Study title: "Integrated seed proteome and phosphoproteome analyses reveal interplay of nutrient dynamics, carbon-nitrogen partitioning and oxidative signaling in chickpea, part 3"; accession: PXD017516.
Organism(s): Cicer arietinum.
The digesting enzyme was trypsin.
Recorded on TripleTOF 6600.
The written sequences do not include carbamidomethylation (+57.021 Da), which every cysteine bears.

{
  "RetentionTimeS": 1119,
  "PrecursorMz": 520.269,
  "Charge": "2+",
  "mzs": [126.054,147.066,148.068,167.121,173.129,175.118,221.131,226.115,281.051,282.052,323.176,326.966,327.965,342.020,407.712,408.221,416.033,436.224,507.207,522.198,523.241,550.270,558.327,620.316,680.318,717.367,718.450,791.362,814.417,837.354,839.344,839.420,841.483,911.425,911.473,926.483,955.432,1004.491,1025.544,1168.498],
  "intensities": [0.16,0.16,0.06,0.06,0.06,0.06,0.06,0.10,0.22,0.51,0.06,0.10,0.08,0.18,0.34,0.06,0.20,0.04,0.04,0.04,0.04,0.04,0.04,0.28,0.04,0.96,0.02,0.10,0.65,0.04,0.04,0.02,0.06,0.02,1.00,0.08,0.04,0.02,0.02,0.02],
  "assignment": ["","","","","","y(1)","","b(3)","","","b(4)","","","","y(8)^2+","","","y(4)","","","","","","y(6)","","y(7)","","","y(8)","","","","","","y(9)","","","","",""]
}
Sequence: GAPPPPSGGFR - very strong
Formula: C47H70N14O13
Intensity explained: 57%
Bond coverage: 6 of 10
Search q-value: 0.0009
Precursor neutral mass: 1038.523 Da
Order not fixed by the main ion series: G1-A2, P6-S7, G8-F10